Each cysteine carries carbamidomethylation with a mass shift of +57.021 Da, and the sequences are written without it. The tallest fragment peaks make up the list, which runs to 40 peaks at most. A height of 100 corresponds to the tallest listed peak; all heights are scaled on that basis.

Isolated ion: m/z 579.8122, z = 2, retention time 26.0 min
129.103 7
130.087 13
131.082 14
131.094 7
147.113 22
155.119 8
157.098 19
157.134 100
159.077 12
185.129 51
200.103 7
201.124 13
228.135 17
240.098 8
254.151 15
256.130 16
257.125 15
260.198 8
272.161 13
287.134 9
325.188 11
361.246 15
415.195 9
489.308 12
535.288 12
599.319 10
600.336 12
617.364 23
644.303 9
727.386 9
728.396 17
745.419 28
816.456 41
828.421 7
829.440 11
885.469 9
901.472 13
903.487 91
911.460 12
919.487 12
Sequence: (ac)-AAASAQQQTLK
Estimated probability: 99%
PTMs: acetylation on the N-terminus | Molecular formula: C48H83N15O18 | Mass error: +5.0 ppm | Bond coverage: 8 of 10 | Residues whose order the peaks leave open: A1-A3
Assignments: y1-18 (129.103), y1-17 (130.087), int AS-28 (131.082), y1 (147.113), a2 (157.098), int AS (159.077), int AQ (200.103), a3 (228.135), b3 (256.130), int QQ (257.125), y2 (260.198), int SAQ (287.134), y3 (361.246), int SAQQ (415.195), y4 (489.308), y5-17 (600.336), y5 (617.364), y6-17 (728.396), y6 (745.419), y7 (816.456), y8 (903.487)

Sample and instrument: The sample under study is from Homo sapiens. Which fragmentation method? HCD.